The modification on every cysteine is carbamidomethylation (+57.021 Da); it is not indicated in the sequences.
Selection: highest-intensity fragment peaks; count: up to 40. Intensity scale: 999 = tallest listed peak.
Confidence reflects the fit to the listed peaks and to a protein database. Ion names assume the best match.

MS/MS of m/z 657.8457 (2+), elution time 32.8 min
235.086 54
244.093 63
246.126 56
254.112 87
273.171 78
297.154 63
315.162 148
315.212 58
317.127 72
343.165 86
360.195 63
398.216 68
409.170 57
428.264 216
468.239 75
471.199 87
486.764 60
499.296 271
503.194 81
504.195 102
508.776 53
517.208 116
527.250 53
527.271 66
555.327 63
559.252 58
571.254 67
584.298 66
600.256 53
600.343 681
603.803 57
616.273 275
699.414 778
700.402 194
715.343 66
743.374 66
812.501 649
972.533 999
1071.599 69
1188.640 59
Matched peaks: {"972.533": "y9", "699.414": "y7", "600.343": "y6", "812.501": "y8", "616.273": "b6", "499.296": "y5", "428.264": "y4", "343.165": "b4", "503.194": "b5", "1071.599": "y10", "715.343": "b7", "244.093": "b3", "486.764": "y9^2"}
ID: GADVCIVTAGVPR, confident, 99%
Formula: C55H95N17O18S; Calculated mass: 1313.6762 Da; Precursor mass error: +0.5 ppm; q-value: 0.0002; Taxon: Caulobacter vibrioides; Neutral mass: 1313.677 Da

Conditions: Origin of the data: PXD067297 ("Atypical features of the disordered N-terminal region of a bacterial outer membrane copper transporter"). The origin of the sample is Caulobacter vibrioides NA1000. Sample conditions: strain: NA1000; medium: PYE. The proteins were cleaved with trypsin. The mass spectrometer used for acquisition was timsTOF Pro.